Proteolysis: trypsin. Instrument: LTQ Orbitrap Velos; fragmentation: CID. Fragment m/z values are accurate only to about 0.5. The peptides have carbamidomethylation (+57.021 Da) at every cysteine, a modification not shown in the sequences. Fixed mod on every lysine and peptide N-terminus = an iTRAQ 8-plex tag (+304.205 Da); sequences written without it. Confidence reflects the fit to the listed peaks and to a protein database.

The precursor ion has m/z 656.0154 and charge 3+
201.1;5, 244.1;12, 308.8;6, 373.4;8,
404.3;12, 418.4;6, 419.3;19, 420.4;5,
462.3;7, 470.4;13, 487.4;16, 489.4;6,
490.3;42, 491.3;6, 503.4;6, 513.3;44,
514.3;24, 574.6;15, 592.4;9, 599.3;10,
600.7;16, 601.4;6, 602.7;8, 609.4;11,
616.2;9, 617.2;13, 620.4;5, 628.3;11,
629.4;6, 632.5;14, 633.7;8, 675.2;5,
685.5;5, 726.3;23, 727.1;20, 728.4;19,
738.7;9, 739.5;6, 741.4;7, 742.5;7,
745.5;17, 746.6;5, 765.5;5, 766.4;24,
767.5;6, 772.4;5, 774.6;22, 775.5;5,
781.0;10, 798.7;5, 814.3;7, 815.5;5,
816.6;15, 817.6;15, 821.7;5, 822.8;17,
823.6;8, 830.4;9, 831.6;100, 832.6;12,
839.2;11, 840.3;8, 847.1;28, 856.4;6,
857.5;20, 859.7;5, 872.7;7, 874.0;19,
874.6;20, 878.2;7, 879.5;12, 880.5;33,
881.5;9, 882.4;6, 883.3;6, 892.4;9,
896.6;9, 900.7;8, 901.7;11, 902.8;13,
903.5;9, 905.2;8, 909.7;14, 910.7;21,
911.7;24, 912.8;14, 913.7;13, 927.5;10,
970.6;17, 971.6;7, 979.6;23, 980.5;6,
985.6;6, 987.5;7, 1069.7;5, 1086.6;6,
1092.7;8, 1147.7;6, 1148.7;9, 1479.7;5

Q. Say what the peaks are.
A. 308.8 = y5^2; 373.4 = y6^2; 419.3 = b1; 420.4 = b1 isotope; 462.3 = a2; 470.4 = y4-17; 487.4 = y4; 490.3 = b2; 491.3 = b2 isotope; 599.3 = y5-17; 600.7 = y10^2; 609.4 = a3; 620.4 = b3-17; 728.4 = y6-17; 745.5 = y6; 746.6 = y6 isotope; 765.5 = y13-18^2; 766.4 = b4; 767.5 = b4 isotope; 774.6 = y13^2; 847.1 = b12^2; 857.5 = y7-17; 874.6 = y7; 880.5 = b5; 881.5 = b5 isotope; 896.6 = b13^2; 970.6 = y8-17; 971.6 = y8-17 isotope; 979.6 = b6; 980.5 = b6 isotope; 987.5 = y8; 1086.6 = y9; 1092.7 = b7; 1479.7 = b10

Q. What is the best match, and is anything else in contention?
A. NAFENVLEEEGRVR, 0.99

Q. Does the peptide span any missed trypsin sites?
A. Missed cleavage count: 1; located after R12.